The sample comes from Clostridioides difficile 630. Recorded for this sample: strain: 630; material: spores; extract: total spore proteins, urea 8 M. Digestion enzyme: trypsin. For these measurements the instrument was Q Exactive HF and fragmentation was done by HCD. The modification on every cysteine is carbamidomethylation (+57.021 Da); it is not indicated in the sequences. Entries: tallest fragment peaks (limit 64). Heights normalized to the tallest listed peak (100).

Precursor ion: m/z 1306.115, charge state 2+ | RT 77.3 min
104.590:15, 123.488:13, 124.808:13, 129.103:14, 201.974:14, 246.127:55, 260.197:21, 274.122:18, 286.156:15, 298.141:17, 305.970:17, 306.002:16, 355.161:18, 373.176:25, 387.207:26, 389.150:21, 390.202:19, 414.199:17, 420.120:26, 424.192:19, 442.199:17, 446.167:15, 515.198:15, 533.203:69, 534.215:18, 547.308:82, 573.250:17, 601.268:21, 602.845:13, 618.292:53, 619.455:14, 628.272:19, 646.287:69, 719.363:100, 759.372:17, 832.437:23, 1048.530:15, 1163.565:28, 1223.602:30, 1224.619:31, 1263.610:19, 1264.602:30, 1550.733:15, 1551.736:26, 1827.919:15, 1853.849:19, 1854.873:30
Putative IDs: {"IGSDCIIGMNSSITNSEIGDGTEIK": "90%"}
Modified residues: only the fixed ones
Elemental formula: C106H179N29O43S2
Share of listed intensity explained: 61%
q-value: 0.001
Species: Clostridioides difficile
Precursor neutral mass: 2610.215 Da
Peak labels: 129.103 y1-H2O+, 246.127 int(CI-CO), 260.197 y2+, 274.122 int(CI), 355.161 b4-H2O+, 373.176 b4+, 387.207 int(CII), 389.150 int(DCI), 420.120 int(GSDC), 515.198 b5-H2O+, 533.203 b5+, 547.308 y5+, 618.292 a6+, 628.272 b6-H2O+, 646.287 b6+, 719.363 y7+, 759.372 b7+, 832.437 y8+, 1048.530 y10+, 1263.610 y12+, 1550.733 y15+, 1551.736 y15+ iso1